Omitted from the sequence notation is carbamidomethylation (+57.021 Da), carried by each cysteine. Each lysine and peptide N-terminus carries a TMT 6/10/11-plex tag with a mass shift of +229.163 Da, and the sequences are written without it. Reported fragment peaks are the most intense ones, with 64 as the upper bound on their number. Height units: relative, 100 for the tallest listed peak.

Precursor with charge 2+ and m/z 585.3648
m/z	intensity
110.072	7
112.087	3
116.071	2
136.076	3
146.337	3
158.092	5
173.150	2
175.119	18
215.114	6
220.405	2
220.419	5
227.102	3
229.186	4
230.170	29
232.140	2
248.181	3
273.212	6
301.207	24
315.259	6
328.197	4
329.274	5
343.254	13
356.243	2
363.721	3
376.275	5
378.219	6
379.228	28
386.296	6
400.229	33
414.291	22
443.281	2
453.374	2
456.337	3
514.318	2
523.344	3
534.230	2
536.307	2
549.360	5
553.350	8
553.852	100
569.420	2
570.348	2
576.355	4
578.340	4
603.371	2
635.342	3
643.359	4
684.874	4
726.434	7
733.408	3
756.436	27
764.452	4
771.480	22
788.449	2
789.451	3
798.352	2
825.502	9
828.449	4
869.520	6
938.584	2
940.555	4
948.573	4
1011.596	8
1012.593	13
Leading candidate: ALPSAGVLGR
Match probability: 99%
Modified residues: only the fixed ones
Theoretical neutral mass: 1168.7131 Da
Cleavages seen: 6 of 9
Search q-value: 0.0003
Neutral mass: 1168.715 Da
Explained peaks: immonium R-17 at 112.087; y1-17 at 158.092; y1 at 175.119; y2-17 at 215.114; intact tag at 230.170; y2 at 232.140; a1 at 273.212; b1 at 301.207; y3-17 at 328.197; a2 at 386.296; b2 at 414.291; precursor-18^2+ at 576.355; b6 at 726.434; y8 at 756.436; b7 at 825.502; y9 at 869.520; b8 at 938.584

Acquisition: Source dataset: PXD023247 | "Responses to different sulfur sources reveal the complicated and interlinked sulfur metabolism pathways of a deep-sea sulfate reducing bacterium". The biological material was derived from Oceanidesulfovibrio marinus. Sample details: run type: fraction series; strain: CS1; material: cells. Protease used: trypsin. Instrument: Q Exactive Plus, HCD.